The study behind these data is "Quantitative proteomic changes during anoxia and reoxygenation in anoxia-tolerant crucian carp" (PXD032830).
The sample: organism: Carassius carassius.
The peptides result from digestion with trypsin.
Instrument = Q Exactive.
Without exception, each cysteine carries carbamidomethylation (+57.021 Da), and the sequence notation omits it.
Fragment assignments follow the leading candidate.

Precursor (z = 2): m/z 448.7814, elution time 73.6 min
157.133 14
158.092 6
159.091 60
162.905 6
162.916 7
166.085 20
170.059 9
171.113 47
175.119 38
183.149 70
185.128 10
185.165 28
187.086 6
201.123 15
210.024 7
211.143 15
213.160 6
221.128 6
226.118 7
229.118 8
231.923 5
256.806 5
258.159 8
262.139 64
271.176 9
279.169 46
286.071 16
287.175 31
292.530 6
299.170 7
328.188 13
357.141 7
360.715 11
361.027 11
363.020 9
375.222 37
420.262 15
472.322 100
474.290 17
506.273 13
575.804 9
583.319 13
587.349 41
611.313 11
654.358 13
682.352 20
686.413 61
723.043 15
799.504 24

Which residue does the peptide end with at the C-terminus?
R (arginine).

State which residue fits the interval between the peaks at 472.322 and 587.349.
The difference is 115.027, which corresponds to aspartate (D), residue mass 115.027.

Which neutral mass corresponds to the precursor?
895.548 Da [(m/z − 1.00728) × 2].

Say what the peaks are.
{"175.119": "y1", "472.322": "y4", "587.349": "y5", "686.413": "y6", "799.504": "y7", "211.143": "b2", "158.092": "y1-NH3", "271.176": "y2-NH3", "183.149": "a2", "328.188": "LVD internal"}

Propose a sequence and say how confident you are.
{"PLVDIALR": 0.99}